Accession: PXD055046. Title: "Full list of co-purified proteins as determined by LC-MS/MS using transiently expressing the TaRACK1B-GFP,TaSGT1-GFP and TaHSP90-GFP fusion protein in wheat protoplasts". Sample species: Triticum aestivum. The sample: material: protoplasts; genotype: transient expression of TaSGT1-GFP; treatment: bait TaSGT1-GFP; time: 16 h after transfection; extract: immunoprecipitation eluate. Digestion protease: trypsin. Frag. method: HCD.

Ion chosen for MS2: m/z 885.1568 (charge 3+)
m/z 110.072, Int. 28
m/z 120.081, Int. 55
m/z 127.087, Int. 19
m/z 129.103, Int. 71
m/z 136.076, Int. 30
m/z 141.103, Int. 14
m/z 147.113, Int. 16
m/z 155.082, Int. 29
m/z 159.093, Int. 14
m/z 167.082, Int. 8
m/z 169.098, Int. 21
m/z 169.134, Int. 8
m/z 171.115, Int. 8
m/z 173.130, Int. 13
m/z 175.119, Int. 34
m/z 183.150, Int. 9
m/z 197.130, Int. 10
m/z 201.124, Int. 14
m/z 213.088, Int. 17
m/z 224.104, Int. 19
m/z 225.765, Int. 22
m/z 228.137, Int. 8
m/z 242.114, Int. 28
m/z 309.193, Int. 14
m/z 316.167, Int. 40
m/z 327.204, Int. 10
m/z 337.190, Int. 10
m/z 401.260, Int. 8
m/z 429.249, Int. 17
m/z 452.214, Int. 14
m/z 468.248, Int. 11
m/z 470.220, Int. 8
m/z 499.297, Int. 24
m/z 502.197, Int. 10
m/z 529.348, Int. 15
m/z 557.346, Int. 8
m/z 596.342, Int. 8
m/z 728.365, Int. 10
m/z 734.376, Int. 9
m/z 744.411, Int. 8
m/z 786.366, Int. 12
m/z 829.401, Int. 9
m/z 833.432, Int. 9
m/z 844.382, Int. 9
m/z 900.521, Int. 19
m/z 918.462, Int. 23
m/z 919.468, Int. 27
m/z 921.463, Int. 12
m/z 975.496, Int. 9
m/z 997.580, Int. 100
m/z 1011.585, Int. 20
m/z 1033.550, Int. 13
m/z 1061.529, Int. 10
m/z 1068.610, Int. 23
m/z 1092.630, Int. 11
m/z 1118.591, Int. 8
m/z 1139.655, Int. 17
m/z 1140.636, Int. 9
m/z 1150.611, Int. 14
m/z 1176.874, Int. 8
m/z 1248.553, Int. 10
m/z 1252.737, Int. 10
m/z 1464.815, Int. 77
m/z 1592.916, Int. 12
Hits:
1) GPSIDYPAFIKPDIAAPGSNILAAVR [fairly high]
Elemental formula: C122H193N31O35
Calculated mass: 2652.4275 Da
Precursor error: +7.9 ppm
Intensity explained: 62%
Cleavages seen: 12 of 25
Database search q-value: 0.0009
Residues the ladder does not order: G1-P2, I4-D5, Y6-I10, P12-D13, G18-I21, L22-V25
Assigned peaks: 997.580 (y10); 1464.815 (y15); 120.081 (Imm-F); 316.167 (PAF internal); 175.119 (y1); 136.076 (Imm-Y); 155.082 (b2); 242.114 (b3); 499.297 (y10²⁺); 1068.610 (y11); 169.098 (PA internal); 900.521 (y9); 127.087 (a2); 224.104 (b3-H2O); 213.088 (PD internal); 1139.655 (y12); 429.249 (PAFI internal); 529.348 (y5); 201.124 (SI internal); 141.103 (PA-CO internal); 452.214 (b5-H2O); 173.130 (SI-CO internal); 1592.916 (y16); 1092.630 (y21²⁺); 468.248 (PDIAA internal); 1252.737 (y13); 1061.529 (b10); 337.190 (b4-H2O); 228.137 (NI internal); 171.115 (AV internal); 557.346 (PAFIK internal); 470.220 (b5)